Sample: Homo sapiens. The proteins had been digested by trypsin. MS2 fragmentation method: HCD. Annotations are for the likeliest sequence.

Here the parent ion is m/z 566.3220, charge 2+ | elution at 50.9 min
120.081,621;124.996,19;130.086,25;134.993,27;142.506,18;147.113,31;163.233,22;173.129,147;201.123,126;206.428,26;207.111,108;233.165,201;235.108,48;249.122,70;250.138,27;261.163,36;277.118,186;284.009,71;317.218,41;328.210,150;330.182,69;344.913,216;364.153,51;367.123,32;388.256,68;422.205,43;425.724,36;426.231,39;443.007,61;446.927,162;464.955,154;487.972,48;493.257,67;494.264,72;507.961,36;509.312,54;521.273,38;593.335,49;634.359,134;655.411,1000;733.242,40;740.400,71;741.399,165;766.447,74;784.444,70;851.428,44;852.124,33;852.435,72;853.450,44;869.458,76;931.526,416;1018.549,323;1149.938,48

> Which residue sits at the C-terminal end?
Lysine, i.e. K.

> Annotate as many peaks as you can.
120.08 [F immonium], 130.09 [y1-17], 147.11 [y1], 173.13 [a2], 201.12 [b2], 207.11 [internal-SF-28], 235.11 [internal-SF], 249.12 [internal-FQ(+0.98)-28], 277.12 [internal-FQ(+0.98)], 317.22 [y3], 328.21 [y7(2+)], 330.18 [b3-18], 364.15 [internal-SFQ(+0.98)], 388.26 [y4], 655.41 [y7], 784.44 [y8], 931.53 [y9], 1018.55 [y10]

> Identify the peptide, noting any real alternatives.
ISFQ(+0.98)PAVAGIK
Certainty: 99%
Could also be: none

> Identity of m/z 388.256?
Ion: y4. m/z: 388.256. Corresponds to the last 4 residues (AGIK), charge 1+.

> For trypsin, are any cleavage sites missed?
None present.

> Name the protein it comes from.
Integral membrane protein 2C (ITM2C, Q9NQX7), residues 4 to 14.